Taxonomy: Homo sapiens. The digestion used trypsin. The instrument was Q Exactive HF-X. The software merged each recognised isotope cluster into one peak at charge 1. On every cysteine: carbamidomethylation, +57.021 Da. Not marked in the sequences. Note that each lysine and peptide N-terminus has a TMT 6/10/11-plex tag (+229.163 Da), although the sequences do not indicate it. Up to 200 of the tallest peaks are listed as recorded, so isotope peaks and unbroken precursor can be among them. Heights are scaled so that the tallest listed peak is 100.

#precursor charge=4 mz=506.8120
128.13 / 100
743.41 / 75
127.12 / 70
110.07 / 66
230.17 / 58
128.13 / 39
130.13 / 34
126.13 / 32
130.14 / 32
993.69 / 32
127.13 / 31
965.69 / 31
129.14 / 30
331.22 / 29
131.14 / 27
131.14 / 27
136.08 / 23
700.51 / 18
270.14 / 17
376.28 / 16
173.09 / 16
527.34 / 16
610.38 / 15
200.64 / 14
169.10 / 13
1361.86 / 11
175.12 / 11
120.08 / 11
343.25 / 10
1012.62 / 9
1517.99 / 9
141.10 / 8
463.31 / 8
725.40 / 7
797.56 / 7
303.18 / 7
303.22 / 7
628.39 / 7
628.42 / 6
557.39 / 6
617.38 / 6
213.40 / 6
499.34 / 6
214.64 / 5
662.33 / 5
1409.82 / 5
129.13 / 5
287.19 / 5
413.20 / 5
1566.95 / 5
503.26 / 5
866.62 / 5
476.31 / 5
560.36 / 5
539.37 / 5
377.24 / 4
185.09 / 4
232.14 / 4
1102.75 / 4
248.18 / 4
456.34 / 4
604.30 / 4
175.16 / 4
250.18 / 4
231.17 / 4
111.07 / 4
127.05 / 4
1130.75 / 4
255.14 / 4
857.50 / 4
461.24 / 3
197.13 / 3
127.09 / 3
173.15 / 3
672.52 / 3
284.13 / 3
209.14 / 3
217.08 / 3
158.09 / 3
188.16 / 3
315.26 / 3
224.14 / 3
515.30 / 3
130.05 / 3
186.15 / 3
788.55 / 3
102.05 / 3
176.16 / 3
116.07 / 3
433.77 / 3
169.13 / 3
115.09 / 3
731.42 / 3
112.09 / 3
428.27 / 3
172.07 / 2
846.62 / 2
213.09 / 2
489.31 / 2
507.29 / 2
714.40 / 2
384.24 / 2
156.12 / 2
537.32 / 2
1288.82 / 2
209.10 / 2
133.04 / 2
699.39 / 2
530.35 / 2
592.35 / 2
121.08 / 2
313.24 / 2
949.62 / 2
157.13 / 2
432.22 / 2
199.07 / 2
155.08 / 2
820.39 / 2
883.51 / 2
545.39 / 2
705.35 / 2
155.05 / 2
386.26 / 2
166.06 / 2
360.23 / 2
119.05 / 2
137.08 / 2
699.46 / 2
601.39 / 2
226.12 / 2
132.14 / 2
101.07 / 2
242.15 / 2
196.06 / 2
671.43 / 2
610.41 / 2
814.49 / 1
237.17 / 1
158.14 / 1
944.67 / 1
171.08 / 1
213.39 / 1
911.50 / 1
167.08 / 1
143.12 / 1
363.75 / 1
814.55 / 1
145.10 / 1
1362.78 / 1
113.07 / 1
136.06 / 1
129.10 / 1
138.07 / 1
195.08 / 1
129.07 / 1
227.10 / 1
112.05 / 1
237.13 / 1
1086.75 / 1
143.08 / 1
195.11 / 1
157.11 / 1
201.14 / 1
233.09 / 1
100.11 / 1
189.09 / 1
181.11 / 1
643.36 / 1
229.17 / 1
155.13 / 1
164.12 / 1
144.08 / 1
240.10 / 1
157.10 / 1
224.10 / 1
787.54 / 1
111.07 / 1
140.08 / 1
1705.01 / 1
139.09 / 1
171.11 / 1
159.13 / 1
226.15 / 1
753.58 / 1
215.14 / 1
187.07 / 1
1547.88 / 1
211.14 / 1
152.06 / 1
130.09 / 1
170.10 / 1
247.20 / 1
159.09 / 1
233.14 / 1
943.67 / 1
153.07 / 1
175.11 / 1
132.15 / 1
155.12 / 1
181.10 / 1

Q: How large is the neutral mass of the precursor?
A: Using (m/z − 1.00728) × 4, the mass is 2023.219 Da.

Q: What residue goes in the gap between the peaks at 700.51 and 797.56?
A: The gap amounts to 97.05; the matching residue is proline (P) at residue mass 97.05.

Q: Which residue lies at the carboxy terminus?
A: It is lysine (K).

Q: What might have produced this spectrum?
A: LKPPVHYNGPSK (confidence 0.99)

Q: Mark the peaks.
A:
110.07,Imm-H
111.07,Imm-H M+1
126.13,tag reporter
127.12,tag reporter
127.13,tag reporter
128.13,tag reporter
128.13,tag reporter
129.13,tag reporter
129.14,tag reporter
130.13,tag reporter
130.14,tag reporter
131.14,tag reporter
131.14,tag reporter
132.14,tag reporter M+1
132.15,tag reporter M+1
136.08,Imm-Y
137.08,Imm-Y M+1
230.17,tag ion
231.17,tag ion M+1
315.26,a1
343.25,b1
376.28,y1
463.31,y2
560.36,y3
617.38,y4
672.52,a2
700.51,b2
714.40,y5-NH3
731.42,y5
797.56,b3
965.69,a5
993.69,b5
1012.62,parent++
1102.75,a6
1130.75,b6

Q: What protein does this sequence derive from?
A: Double-stranded RNA-specific adenosine deaminase (ADAR, P55265), residues 432 to 443.

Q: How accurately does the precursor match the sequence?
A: m/z calculated: 506.8120. Resulting error: +0.1 ppm.

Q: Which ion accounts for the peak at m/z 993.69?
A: m/z 993.69 is assigned as b5, that is, the first 5 residues (LKPPV), charge 1+.